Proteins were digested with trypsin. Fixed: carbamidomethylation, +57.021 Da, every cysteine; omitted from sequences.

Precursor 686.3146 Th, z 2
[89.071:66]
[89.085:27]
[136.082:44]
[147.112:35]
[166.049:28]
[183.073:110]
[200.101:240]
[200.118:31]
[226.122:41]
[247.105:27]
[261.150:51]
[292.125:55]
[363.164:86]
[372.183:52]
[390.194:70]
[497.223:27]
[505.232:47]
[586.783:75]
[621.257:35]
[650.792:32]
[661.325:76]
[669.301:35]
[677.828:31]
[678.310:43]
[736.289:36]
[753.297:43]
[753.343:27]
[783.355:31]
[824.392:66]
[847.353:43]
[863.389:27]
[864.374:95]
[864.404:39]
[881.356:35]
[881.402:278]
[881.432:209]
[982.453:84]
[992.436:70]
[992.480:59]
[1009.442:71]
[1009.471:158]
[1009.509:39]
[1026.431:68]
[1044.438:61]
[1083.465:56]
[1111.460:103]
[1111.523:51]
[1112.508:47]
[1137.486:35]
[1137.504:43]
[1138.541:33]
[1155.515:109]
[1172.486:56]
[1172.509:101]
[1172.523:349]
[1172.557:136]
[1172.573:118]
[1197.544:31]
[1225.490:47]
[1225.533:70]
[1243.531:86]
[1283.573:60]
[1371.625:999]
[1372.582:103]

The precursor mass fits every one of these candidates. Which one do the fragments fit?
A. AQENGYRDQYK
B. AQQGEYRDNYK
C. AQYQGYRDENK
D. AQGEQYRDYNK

Option: C; peptide: AQYQGYRDENK. b and y ions matched in the spectrum: 5 for A, 5 for B, 14 for C and 6 for D.

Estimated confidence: near certain, 99%
Labelled peaks: {"y1": 147.112, "b2-NH3": 183.073, "b2": 200.101, "b3": 363.164, "y3-H2O": 372.183, "y3": 390.194, "y4": 505.232, "y10++": 650.792, "y5": 661.325, "y6": 824.392, "y7-H2O": 863.389, "y7-NH3": 864.374, "y7": 881.402, "b8": 982.453, "y8-NH3": 992.436, "y8": 1009.471, "b9": 1111.460, "y9-NH3": 1155.515, "y9": 1172.523, "b10": 1225.533, "y10-NH3": 1283.573, "precursor": 1371.625}